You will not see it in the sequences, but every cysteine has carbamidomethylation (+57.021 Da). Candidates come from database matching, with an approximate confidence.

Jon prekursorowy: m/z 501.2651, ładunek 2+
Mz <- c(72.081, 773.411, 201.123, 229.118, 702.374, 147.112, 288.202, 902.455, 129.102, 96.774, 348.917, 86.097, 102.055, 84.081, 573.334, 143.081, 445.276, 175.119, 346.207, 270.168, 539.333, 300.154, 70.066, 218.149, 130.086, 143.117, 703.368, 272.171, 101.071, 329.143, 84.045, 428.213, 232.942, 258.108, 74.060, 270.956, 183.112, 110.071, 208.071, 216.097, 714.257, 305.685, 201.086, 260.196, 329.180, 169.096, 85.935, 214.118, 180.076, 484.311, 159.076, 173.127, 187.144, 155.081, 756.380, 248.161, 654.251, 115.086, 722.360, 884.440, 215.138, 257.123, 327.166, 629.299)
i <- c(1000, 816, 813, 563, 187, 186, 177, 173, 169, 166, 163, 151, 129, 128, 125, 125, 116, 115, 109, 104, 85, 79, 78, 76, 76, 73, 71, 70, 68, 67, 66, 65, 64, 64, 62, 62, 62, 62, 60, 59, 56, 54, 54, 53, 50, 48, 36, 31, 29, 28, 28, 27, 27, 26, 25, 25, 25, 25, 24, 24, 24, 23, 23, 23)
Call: VEAEQVQAK
Estimated probability: 0.99
Mods: none
Precursor mass error: -3.3 ppm
Intensity explained: 68%
Bond coverage: 8 of 8
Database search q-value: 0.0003
Neutral mass: 1000.516 Da
Assignments: 72.08: imm. V | 84.05: imm. E-H2O | 84.08: imm. K-NH3 | 101.07: imm. Q | 102.06: imm. E | 129.10: y1-H2O+ | 130.09: y1-NH3+ | 147.11: y1+ | 201.09: internal-EA | 201.12: a2+ | 218.15: y2+ | 229.12: b2+ | 258.11: internal-EQ | 300.15: b3+ | 329.14: internal-AEQ | 329.18: y3-NH3+ | 346.21: y3+ | 428.21: internal-AEQV | 445.28: y4+ | 573.33: y5+ | 702.37: y6+ | 756.38: y7-NH3+ | 773.41: y7+ | 884.44: y8-H2O+ | 902.46: y8+

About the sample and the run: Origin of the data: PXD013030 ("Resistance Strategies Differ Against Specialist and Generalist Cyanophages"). Experimental condition: organism: Synechococcus; treatment: cyanophage infection. Protein digestion was performed with trypsin. Spectra were recorded on Q Exactive using HCD fragmentation.